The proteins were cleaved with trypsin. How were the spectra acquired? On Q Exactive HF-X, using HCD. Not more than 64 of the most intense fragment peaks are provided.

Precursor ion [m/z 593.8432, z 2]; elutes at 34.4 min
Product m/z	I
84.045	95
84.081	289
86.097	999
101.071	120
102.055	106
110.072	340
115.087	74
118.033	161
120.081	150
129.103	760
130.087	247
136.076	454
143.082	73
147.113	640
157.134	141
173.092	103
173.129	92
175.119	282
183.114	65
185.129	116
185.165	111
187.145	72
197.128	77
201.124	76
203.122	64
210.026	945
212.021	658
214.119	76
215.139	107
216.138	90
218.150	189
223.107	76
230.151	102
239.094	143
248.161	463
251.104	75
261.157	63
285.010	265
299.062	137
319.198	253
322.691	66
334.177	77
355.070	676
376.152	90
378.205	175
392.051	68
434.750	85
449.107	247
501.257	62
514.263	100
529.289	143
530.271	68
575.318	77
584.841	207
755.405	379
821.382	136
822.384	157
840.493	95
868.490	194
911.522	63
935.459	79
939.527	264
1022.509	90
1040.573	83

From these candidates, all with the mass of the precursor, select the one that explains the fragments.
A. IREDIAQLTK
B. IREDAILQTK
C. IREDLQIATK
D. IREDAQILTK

C.

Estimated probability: 99%
Interpreted peaks:
ion	m/z
y1	147.11
y2	248.16
y3	319.20
b4	514.26
b6	755.41
b6 2+	378.21
b7	868.49
b7 2+	434.75
b8	939.53
b9	1040.57
y1-H2O	129.10
y1-NH3	130.09
y2-H2O	230.15
a7	840.49
precursor-H2O 2+	584.84
immonium E-H2O	84.05
immonium K-NH3	84.08
immonium L/I	86.10
immonium Q	101.07
immonium E	102.06